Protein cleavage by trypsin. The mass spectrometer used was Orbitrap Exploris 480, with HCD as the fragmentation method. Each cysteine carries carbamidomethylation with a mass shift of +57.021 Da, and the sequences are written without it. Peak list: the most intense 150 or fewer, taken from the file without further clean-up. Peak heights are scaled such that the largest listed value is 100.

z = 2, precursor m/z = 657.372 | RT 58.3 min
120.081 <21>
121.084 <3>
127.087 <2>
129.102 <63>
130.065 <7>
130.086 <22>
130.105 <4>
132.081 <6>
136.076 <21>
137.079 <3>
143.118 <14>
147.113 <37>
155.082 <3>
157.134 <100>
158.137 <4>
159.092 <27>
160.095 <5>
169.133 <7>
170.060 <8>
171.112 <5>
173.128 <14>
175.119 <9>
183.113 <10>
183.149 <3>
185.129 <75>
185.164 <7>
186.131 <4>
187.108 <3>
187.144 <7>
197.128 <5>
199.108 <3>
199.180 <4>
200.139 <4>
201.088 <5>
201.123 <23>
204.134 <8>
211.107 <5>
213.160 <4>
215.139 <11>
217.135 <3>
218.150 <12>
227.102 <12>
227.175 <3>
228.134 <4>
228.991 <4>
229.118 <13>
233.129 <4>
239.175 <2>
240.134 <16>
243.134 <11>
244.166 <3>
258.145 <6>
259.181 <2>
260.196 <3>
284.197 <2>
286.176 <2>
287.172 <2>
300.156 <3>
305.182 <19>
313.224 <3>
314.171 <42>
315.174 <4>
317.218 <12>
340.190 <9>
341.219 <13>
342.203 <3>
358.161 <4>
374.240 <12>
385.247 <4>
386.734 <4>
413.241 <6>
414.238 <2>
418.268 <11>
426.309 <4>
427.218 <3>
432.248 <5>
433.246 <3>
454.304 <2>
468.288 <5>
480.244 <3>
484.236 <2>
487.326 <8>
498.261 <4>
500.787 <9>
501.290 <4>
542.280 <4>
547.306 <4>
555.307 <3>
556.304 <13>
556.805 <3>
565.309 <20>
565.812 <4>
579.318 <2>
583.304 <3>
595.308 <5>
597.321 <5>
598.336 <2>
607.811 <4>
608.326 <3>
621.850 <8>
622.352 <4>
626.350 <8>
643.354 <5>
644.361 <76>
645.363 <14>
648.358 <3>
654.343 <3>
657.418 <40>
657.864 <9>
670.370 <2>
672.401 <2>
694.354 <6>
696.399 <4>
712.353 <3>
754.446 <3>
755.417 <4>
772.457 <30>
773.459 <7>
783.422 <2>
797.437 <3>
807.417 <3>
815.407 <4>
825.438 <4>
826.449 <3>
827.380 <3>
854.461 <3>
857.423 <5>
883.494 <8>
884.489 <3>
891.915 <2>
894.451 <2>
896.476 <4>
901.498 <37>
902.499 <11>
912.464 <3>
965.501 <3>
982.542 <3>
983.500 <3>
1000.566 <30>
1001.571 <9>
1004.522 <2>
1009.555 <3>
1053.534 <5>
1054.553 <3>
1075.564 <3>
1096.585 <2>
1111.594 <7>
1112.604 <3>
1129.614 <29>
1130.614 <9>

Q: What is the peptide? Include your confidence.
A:
1. ALEVEKPEISAK - 0.99

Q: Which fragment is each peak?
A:
| m/z | ion |
|---|---|
| 157.134 | a2 |
| 644.361 | y6 |
| 185.129 | b2 |
| 129.102 | y1-H2O |
| 314.171 | b3 |
| 147.113 | y1 |
| 901.498 | y8 |
| 1000.566 | y9 |
| 772.457 | y7 |
| 1129.614 | y10 |
| 201.123 | y2-NH3 |
| 130.086 | y1-NH3 |
| 565.309 | y10^2 |
| 305.182 | y3 |
| 240.134 | EK-H2O internal |
| 645.363 | y6 isotope |
| 556.304 | y10-H2O^2 |
| 229.118 | EV internal |
| 218.150 | y2 |
| 227.102 | PE internal |
| 215.139 | LE-CO internal |
| 418.268 | y4 |
| 243.134 | LE internal |
| 902.499 | y8 isotope |
| 1130.614 | y10 isotope |
| 1001.571 | y9 isotope |
| 500.787 | y9^2 |
| 626.350 | y6-H2O |
| 883.494 | y8-H2O |
| 621.850 | y11^2 |
| 1111.594 | y10-H2O |
| 773.459 | y7 isotope |
| 413.241 | b4 |
| 258.145 | EK internal |
| 211.107 | EV-H2O internal |
| 565.812 | y10^2 isotope |
| 896.476 | b8 |
| 547.306 | y5 |
| 186.131 | b2 isotope |
| 622.352 | y11^2 isotope |
| 542.280 | b5 |
| 358.161 | EVE internal |
| 386.734 | y7^2 |
| 158.137 | a2 isotope |
| 200.139 | y2-H2O |
| 501.290 | y9^2 isotope |
| 385.247 | a4 |
| 315.174 | b3 isotope |
| 130.105 | y1-H2O isotope |
| 427.218 | PEIS internal |
| 199.108 | PE-CO internal |
| 556.805 | y10-H2O^2 isotope |
| 1112.604 | y10-H2O isotope |
| 648.358 | parent-H2O^2 |
| 1009.555 | b9 |
| 754.446 | y7-H2O |
| 342.203 | LEV internal |
| 287.172 | y3-H2O |
| 286.176 | a3 |
| 670.370 | b6 |
| 1096.585 | b10 |
| 484.236 | EKPE internal |